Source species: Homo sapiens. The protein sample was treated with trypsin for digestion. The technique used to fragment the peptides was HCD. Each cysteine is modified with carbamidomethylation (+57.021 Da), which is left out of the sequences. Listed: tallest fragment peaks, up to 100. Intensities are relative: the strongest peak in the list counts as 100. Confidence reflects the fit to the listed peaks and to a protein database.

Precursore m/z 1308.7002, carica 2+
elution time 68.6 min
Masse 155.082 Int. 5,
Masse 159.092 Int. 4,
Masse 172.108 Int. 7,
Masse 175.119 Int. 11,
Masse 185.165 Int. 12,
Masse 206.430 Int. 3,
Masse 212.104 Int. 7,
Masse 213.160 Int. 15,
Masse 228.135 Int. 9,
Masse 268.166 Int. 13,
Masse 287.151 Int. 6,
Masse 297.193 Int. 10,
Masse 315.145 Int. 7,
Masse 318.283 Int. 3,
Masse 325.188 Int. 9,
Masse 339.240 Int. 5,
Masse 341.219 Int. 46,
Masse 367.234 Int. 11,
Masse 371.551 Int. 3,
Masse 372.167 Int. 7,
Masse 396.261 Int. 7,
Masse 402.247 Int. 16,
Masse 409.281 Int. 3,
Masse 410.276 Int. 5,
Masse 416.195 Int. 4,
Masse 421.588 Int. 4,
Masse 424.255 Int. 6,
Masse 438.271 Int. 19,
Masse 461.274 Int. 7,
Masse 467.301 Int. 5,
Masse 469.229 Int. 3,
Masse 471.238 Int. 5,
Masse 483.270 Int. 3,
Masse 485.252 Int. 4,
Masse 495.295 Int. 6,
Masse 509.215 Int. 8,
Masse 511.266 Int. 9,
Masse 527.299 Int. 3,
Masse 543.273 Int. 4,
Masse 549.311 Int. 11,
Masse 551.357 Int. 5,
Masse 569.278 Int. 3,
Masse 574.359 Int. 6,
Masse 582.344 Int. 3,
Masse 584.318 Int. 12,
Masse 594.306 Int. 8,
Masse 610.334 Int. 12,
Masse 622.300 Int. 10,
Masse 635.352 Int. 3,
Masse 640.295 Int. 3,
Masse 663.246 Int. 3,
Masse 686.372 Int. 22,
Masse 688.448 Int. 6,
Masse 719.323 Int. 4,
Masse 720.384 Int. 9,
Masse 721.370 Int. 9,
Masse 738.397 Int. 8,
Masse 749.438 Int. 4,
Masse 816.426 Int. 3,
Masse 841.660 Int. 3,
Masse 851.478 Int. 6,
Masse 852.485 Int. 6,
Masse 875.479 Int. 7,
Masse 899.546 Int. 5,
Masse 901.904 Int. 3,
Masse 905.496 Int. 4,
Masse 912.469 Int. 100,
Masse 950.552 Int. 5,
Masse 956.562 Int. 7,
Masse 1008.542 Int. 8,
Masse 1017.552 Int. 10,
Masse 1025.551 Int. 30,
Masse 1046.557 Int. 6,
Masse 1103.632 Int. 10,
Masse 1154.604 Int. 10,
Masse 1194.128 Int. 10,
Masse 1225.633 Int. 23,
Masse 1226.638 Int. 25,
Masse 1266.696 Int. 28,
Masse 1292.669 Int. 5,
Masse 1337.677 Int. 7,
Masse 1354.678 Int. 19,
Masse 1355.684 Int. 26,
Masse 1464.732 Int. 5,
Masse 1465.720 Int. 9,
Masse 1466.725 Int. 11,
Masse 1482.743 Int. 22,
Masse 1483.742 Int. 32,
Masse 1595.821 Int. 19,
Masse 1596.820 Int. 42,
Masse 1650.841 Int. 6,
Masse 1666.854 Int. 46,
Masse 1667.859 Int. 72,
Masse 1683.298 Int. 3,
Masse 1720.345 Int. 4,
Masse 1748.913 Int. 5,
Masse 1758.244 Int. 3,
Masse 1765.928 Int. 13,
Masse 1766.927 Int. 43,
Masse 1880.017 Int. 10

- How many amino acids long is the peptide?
  24 residues long.

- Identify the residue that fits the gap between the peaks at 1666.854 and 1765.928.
  gap=99.074; residue=valine (V); residue mass=99.068

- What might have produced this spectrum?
  LVQWGPGLVALQEAEIPEHFGAVR
Conf.: high, 99%

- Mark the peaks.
  - y1 +R, 175.119
- y4 +GAV, 402.247
- y5 +F, 549.311
- y6 +H, 686.372
- y8 +PE, 912.469
- y9 +I, 1025.551
- y10 +E, 1154.604
- y11 +A, 1225.633
- y12 +E, 1354.678
- y13 +Q, 1482.743
- y14 +L, 1595.821
- y15 +A, 1666.854
- y16 +V, 1765.928
- b2 +LV, 213.160
- b3 +Q, 341.219
- b4 +W, 527.299
- b5 +G, 584.318
- b7 +PG, 738.397
- b8 +L, 851.478
- b9 +V, 950.552
- y13-H2O, 1464.732
- y13-NH3, 1465.720
- y16-NH3, 1748.913
- b7-H2O, 720.384
- b7-NH3, 721.370
- a2, 185.165
- internal GP, 155.082
- internal GPG, 212.104
- internal VQ, 228.135
- internal PGL, 268.166
- internal QW-CO, 287.151
- internal QW, 315.145
- internal GPGL, 325.188
- internal PGLV, 367.234
- internal QWG, 372.167
- internal PGLVA, 438.271
- internal EIPE, 469.229
- internal VQWG, 471.238
- internal PGLVAL, 551.357
- W immonium, 159.092
- y11 iso1, 1226.638
- y12 iso1, 1355.684
- y13-NH3 iso1, 1466.725
- y13 iso1, 1483.742
- y15 iso1, 1667.859

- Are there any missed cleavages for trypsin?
  No site was missed.

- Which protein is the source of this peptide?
  Echinoderm microtubule-associated protein-like 3 (EML3, Q32P44), residues 538 to 561.

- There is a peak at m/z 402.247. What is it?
  Assignment for m/z 402.247: y4, i.e. the last 4 residues (GAVR), charge 1+.

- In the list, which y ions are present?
  y1, y4, y5, y6, y8, y9, y10, y11, y12, y13, y14, y15 and y16.